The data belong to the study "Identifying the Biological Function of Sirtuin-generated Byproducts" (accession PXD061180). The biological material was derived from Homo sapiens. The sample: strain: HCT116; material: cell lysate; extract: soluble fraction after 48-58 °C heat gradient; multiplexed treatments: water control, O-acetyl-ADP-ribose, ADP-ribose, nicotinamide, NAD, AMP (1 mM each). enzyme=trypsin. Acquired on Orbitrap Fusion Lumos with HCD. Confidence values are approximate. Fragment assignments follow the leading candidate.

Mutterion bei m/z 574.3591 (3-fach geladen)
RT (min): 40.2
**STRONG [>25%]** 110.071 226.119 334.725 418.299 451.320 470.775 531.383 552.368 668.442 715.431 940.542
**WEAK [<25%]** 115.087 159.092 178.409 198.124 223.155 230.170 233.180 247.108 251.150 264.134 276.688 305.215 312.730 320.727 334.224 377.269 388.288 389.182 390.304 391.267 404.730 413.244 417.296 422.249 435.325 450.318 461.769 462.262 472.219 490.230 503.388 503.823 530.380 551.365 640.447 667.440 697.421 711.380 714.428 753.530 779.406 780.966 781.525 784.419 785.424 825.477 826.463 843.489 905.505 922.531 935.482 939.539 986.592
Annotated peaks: 451.320 is y1 +K[TMTpro], 552.368 is y2 +T, 276.688 is y2(2+), 715.431 is y3 +Y, 843.489 is y4 +Q, 422.249 is y4(2+), 940.542 is y5 +P, 470.775 is y5(2+), 418.299 is b1 +[TMTpro]-I, 531.383 is b2 +I, 668.442 is b3 +H, 334.725 is b3(2+), 781.525 is b4 +I, 391.267 is b4(2+), 503.823 is b6(2+) +PQ, 697.421 is y3-H2O, 825.477 is y4-H2O, 826.463 is y4-NH3, 413.244 is y4-H2O(2+), 922.531 is y5-H2O, 461.769 is y5-H2O(2+), 462.262 is y5-NH3(2+), 390.304 is a1, 503.388 is a2, 640.447 is a3, 753.530 is a4, 198.124 is internal PQ-CO, 223.155 is internal IH-CO, 226.119 is internal PQ, 251.150 is internal IH, 389.182 is internal PQY, 490.230 is internal PQYT, 110.071 is Imm-H, 305.215 is intact tag
Sequence: [TMTpro]-IIHIPQYTK[TMTpro]
P(correct): 99%
Mass error: +1.3 ppm
Bonds covered: 8 of 8
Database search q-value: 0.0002
Organism: Homo sapiens
Observed mass: 1720.055 Da
Specificity: one end was not made by the enzyme
Order not fixed by the main ion series: none